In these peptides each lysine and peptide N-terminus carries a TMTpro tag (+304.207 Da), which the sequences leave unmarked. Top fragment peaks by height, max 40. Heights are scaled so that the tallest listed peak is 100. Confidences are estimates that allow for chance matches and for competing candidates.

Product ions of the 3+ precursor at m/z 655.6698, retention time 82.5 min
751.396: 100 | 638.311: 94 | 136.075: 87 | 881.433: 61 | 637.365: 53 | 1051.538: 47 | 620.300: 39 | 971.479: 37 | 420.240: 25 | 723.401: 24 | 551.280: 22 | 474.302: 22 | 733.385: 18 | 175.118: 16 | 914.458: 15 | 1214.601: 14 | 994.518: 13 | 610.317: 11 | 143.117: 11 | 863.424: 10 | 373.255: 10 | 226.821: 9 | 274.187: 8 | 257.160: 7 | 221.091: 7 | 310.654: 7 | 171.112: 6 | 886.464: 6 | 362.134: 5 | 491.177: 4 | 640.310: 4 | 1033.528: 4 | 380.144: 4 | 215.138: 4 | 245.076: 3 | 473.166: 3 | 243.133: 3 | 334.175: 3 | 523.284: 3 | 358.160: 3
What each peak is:
- 175.118: y1 +R
- 274.187: y2 +V
- 373.255: y3 +V
- 474.302: y4 +T
- 637.365: y5 +Y
- 881.433: y7 +ED
- 994.518: y8 +L
- 1051.538: y9 +G
- 1214.601: y10 +Y
- 420.240: b1 +D
- 551.280: b2 +M
- 638.311: b3 +S
- 751.396: b4 +L
- 914.458: b5 +Y
- 971.479: b6 +G
- 257.160: y2-NH3
- 863.424: y7-H2O
- 1033.528: y9-H2O
- 620.300: b3-H2O
- 733.385: b4-H2O
- 523.284: a2
- 610.317: a3
- 723.401: a4
- 886.464: a5
- 143.117: internal GL-CO
- 171.112: internal GL
- 215.138: internal LE-CO
- 221.091: internal YG
- 243.133: internal LE
- 245.076: internal ED
- 334.175: internal LYG
- 358.160: internal LED
- 362.134: internal DYT-H2O
- 380.144: internal DYT
- 136.075: Imm-Y
Possible sequences:
#1 DMSLYGLEDYTVVR [0.99]
PTMs: only the fixed ones
Calculated monoisotopic mass: 1963.9886 Da
Mass error: -0.5 ppm
Bond coverage: 12 of 13
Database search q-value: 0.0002
Precursor neutral mass: 1963.988 Da

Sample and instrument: Digestion of the proteins employed trypsin. The experiment used Orbitrap Fusion Lumos as its mass spectrometer.